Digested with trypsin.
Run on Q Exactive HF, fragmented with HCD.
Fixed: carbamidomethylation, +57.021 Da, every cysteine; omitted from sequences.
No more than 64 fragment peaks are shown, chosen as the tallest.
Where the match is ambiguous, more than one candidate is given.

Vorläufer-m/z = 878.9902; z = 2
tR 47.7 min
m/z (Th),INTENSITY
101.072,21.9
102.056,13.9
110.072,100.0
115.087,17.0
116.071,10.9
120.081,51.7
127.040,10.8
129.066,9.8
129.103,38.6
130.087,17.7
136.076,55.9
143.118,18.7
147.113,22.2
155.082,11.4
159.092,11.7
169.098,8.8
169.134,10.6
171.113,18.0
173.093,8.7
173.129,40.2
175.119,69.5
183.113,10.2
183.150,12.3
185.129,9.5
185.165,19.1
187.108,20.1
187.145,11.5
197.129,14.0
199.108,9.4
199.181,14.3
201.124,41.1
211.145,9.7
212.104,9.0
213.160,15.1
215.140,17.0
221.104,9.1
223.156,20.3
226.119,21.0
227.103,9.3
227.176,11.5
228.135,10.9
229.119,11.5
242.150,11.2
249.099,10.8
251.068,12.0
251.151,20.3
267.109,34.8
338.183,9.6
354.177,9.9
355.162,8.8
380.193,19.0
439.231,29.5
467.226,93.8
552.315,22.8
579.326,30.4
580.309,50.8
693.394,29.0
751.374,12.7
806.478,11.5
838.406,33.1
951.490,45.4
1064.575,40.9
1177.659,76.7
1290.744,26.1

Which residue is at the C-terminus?
Arginine [R].

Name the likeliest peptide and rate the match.
SIEHILILSGDQLYR (99%)

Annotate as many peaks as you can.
{"imm(Q)": 101.072, "imm(E)": 102.056, "imm(H)": 110.072, "imm(Y)": 136.076, "a2": 173.129, "y1": 175.119, "b2-H2O": 183.113, "int. IL-CO": 199.181, "b2": 201.124, "int. HI-CO": 223.156, "int. IL": 227.176, "int. QL": 242.150, "int. EH-H2O": 249.099, "int. HI": 251.151, "int. EH": 267.109, "y2": 338.183, "int. IEH": 380.193, "a4": 439.231, "b4": 467.226, "a5": 552.315, "y4": 579.326, "b5": 580.309, "b6": 693.394, "y6": 751.374, "b7": 806.478, "y7": 838.406, "y8": 951.490, "y9": 1064.575, "y10": 1177.659, "y11": 1290.744}

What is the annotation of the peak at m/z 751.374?
That's y6 at m/z 751.374, in other words the last 6 residues (GDQLYR), charge 1+.